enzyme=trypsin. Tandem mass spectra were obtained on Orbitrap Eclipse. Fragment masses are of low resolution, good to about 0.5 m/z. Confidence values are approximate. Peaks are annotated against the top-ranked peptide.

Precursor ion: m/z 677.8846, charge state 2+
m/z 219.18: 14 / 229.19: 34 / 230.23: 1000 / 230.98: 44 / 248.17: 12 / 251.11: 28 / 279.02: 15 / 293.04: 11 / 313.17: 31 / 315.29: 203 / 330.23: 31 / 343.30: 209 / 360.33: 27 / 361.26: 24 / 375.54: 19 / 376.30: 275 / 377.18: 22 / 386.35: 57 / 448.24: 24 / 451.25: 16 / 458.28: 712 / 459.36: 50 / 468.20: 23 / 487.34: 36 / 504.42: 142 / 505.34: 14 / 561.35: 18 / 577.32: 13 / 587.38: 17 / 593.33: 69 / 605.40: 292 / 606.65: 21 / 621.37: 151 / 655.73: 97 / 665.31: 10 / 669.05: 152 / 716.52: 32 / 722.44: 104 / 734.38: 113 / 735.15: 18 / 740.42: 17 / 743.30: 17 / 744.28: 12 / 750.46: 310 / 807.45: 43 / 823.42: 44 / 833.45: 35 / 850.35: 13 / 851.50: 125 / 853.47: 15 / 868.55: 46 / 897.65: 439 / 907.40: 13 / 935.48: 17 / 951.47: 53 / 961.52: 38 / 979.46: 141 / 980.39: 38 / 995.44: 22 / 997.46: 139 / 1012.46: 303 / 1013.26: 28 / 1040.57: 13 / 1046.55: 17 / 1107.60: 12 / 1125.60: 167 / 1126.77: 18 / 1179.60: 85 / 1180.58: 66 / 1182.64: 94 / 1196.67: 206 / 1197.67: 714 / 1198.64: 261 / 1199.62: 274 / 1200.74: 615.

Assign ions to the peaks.
a1 315.29, b1 343.30, y1 376.30, y1 isotope 377.18, b2 458.28, b2 isotope 459.36, y2-NH3 487.34, y2 504.42, y2 isotope 505.34, a3 593.33, y3 605.40, b3 621.37, precursor-H2O 2+ 669.05, y4-H2O 716.52, a4 722.44, y4 734.38, b4 750.46, a5 823.42, b5-H2O 833.45, b5 851.50, y5 897.65, a6 951.47, b6-H2O 961.52, b6 979.46, b6 isotope 980.39, y6-NH3 995.44, y6 1012.46

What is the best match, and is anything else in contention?
[TMT6plex]-LDYETQK[TMT6plex]
Confidence: confident

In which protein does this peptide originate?
Cadherin-related family member 2 (Cdhr2, E9Q7P9), residues 765 to 771.

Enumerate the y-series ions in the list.
y1, y2, y3, y4, y5 and y6.